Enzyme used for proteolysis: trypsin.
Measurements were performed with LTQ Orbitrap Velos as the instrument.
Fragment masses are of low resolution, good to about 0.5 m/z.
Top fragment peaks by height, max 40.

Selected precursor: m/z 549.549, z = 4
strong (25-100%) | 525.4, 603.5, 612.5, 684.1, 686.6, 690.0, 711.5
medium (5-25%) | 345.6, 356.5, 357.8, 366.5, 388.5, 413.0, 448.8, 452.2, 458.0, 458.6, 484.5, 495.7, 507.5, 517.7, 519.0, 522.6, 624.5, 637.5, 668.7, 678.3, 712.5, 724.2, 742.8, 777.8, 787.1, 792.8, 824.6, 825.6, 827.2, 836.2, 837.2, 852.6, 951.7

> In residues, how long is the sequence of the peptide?
19 residues long.

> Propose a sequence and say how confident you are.
#1 KGQGLKHFAM(+15.99)QELSVHLQK (firm, 99%)

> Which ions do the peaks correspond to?
| m/z | ion |
|---|---|
| 356.5 | y6++ |
| 388.5 | y3 |
| 413.0 | y7++ |
| 448.8 | b8++ |
| 484.5 | b9++ or b5 |
| 525.4 | y4 |
| 612.5 | b6 |
| 624.5 | y5 |
| 684.1 | b18+++ |
| 686.6 | b12++ |
| 690.0 | y18+++ |
| 711.5 | y6 |
| 712.5 | y6 13C |
| 724.2 | y12++ |
| 792.8 | y13++ |
| 824.6 | y7 |
| 825.6 | y7 13C |
| 827.2 | b15-H2O++ |
| 836.2 | b15++ |

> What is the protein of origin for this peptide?
Marker of proliferation Ki-67 (MKI67, A0A8V0XI12), residues 697 to 715.

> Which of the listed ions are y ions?
y3, y4, y5, y6, y7, y12, y13 and y18.

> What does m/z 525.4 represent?
What appears at m/z 525.4 is y4, namely the last 4 residues (HLQK), charge 1+.